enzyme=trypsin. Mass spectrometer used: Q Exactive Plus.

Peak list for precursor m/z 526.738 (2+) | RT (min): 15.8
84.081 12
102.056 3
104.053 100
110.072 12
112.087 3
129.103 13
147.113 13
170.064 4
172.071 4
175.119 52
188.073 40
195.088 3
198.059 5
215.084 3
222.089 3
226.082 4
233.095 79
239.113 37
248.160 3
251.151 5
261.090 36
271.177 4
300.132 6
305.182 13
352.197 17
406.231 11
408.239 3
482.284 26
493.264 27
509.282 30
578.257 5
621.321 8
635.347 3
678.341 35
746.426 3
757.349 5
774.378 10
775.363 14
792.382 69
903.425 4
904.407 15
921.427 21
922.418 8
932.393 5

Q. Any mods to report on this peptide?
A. No reportable modification.

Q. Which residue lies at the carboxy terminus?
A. Residue: lysine (K).

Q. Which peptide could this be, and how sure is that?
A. MENGQSTGTK
Confidence in the match: 99%
Lower-ranked matches: none in contention

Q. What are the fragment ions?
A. 84.081 = Imm-K-NH3, 102.056 = Imm-E, 104.053 = Imm-M, 129.103 = y1-H2O+, 147.113 = y1+, 172.071 = internal-NG, 233.095 = a2+, 248.160 = y2+, 261.090 = b2+, 300.132 = internal-NGQ, 305.182 = y3+, 406.231 = y4+, 493.264 = y5+, 621.321 = y6+, 678.341 = y7+, 774.378 = y8-H2O+, 775.363 = y8-NH3+, 792.382 = y8+, 904.407 = y9-NH3+, 921.427 = y9+

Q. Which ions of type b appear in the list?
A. b2.